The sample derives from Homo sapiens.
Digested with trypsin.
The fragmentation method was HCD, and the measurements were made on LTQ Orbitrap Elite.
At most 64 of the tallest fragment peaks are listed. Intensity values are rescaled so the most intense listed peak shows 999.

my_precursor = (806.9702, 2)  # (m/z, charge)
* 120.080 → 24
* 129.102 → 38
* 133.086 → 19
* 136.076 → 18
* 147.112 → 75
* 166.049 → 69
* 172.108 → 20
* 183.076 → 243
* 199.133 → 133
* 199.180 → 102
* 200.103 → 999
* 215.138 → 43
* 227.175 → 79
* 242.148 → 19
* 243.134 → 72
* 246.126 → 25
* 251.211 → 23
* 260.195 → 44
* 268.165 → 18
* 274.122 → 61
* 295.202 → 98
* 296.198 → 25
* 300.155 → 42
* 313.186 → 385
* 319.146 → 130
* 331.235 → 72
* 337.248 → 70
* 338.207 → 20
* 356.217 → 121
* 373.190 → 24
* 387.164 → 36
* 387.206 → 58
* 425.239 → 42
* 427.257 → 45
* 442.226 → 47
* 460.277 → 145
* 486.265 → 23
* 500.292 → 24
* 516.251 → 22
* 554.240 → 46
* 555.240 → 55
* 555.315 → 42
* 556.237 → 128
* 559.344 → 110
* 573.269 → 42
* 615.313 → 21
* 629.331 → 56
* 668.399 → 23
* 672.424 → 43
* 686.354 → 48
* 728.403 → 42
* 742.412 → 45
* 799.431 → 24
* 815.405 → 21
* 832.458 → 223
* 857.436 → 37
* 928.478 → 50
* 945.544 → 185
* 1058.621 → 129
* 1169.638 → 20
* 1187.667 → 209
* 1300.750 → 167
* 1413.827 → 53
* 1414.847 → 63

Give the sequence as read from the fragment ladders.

Precursor m/z 806.9702 at 2+ works out to 1611.926 Da neutral mass.

y series, reading in from the C-terminus, initial value water plus a proton (19.018):
y1 147.112: +128.094 = K
y2 260.195: +113.083 = L/I
y3 331.235: +71.040 = A
y4 460.277: +129.042 = E
y5 559.344: +99.067 = V
y6 672.424: +113.080 = L/I
y7 832.458: +160.034 = C(+57.02)
y8 945.544: +113.086 = L/I
y9 1058.621: +113.077 = L/I
y10 1187.667: +129.046 = E
y11 1300.750: +113.083 = L/I
y12 1413.827: +113.077 = L/I
Subtracting the last y ion from MH+: 199.11 = possibly A + Q (order not shown)

b ions, from the N-terminus, starting at a proton (1.007):
b2 200.103: +199.096 = possibly A + Q (order not shown)
b3 313.186: +113.083 = L/I
b5 555.315: +242.129 = possibly E + L/I, or K + N (order not shown)
b6 668.399: +113.084 = L/I

These singly charged ions give only part of the sequence: [gap 199.096]LLELLC[Carbamidomethyl]LVEALK. L stands for leucine or isoleucine, which have the same mass.

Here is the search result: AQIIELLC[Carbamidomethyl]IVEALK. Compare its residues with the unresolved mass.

AQ weighs 199.096, for the gap of 199.096.
Its calculated mass is 1611.927 Da, and the precursor gives 1611.926.

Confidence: 99%
Assignments: 129.10 [y1-H2O]; 147.11 [y1]; 172.11 [a2]; 183.08 [b2-NH3]; 199.18 [int II-CO]; 200.10 [b2]; 215.14 [int IE-CO]; 227.18 [int II]; 242.15 [int QI]; 243.13 [int IE]; 246.13 [int LC[Carbamidomethyl]-CO]; 260.20 [y2]; 274.12 [int LC[Carbamidomethyl]]; 300.16 [int VEA]; 313.19 [b3]; 331.24 [y3]; 338.21 [int IIE-H2O]; 356.22 [int IIE]; 373.19 [int C[Carbamidomethyl]IV]; 387.21 [int LLC[Carbamidomethyl]]; 460.28 [y4]; 500.29 [int LLC[Carbamidomethyl]I]; 516.25 [int ELLC[Carbamidomethyl]]; 555.32 [b5]; 559.34 [y5]; 668.40 [b6]; 672.42 [y6]; 832.46 [y7]; 945.54 [y8]; 1058.62 [y9]; 1169.64 [y10-H2O]; 1187.67 [y10]; 1300.75 [y11]; 1413.83 [y12]